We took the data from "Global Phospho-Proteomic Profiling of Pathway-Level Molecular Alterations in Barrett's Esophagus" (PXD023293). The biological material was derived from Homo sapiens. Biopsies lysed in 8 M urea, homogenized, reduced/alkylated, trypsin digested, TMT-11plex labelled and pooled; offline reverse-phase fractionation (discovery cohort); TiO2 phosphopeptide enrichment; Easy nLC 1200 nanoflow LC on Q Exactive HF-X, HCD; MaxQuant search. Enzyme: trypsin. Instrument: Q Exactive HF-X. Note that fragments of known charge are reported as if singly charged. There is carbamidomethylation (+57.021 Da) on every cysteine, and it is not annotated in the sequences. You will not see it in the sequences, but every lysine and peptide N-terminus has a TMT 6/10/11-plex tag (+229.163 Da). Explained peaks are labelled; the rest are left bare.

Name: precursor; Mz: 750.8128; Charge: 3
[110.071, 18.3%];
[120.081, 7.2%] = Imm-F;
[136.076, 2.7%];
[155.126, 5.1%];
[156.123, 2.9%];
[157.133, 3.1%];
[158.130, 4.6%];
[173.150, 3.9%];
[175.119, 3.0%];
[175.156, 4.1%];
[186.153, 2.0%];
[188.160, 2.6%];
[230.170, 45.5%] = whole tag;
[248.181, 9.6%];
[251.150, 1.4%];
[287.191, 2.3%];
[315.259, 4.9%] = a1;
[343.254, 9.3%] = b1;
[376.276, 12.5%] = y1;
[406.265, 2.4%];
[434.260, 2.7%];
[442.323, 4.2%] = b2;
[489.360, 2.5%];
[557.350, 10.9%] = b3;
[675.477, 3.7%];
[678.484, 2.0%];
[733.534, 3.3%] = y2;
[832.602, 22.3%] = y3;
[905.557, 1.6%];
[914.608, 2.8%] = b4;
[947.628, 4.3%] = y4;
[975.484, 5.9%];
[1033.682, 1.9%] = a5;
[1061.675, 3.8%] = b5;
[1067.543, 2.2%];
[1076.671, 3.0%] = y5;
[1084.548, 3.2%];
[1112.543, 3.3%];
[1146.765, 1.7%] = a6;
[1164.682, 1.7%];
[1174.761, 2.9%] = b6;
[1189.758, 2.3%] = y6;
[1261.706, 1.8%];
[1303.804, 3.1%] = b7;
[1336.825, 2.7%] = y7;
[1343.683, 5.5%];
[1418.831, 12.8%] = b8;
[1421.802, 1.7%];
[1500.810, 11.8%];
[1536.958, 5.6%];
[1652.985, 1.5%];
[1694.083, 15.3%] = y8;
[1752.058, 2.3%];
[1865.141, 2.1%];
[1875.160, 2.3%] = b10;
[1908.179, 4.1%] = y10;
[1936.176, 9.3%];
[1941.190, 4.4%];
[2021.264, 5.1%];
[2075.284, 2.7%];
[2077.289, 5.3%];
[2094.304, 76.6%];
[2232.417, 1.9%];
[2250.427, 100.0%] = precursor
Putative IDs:
  LVDKFLEDVKK	99%
Mods: only the fixed ones
Calculated monoisotopic mass: 2249.4170 Da
Mass error: -0.2 ppm
Protein's organism: Homo sapiens
Measured neutral mass: 2249.417 Da
Residues whose order the peaks leave open: none